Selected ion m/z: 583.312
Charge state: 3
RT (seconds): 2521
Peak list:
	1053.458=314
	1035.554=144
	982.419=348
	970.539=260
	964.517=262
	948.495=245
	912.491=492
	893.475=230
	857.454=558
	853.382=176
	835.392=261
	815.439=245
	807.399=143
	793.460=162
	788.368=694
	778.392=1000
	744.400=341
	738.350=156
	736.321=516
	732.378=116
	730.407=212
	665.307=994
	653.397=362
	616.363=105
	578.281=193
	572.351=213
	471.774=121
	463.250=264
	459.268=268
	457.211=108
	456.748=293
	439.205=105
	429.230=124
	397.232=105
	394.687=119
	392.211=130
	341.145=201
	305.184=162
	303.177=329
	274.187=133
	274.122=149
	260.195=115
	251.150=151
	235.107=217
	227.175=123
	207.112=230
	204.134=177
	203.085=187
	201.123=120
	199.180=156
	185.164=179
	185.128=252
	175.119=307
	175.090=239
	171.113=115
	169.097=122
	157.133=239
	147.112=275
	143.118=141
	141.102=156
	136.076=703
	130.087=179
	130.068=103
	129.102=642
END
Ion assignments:
778.39 → y8
665.31 → y7
129.10 → y1-H2O
857.45 → b9
653.40 → b7
147.11 → y1
463.25 → y5
970.54 → b10
948.50 → y10
578.28 → y6
130.09 → y1-NH3
204.13 → y2
793.46 → b9-CH4SO
305.18 → y3
392.21 → y4
429.23 → b9(2+)
Peptide call: KPVSGIAM[Oxidation]GLISDASTGK
Reliability: 99%
Other contenders: nothing close
Modifications: oxidation on M8 | Chemical formula: C74H130N20O26S | Measured neutral mass: 1746.914 Da | Stretches of unproven order: K1-A7
Further peaks fit a co-eluting peptide: MAAYNAGIDLK, charge 2, m/z 583.80; its peaks: b2 203.09, y2 260.20, b3 274.12, y6 616.36, y7 730.41, y8 893.48

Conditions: Sample species: Maribacter sp. MAR_2009_72. Sample details: strain: MAR_2009_72 (DSM 29384); material: cells; medium: HaHa_100V with 0.3 g/L casamino acids; treatment: galactose; dose: 2 g/L; time: harvest at OD600 0.25. The protein sample was treated with trypsin for digestion. Note that the data were acquired on Q Exactive HF with HCD fragmentation.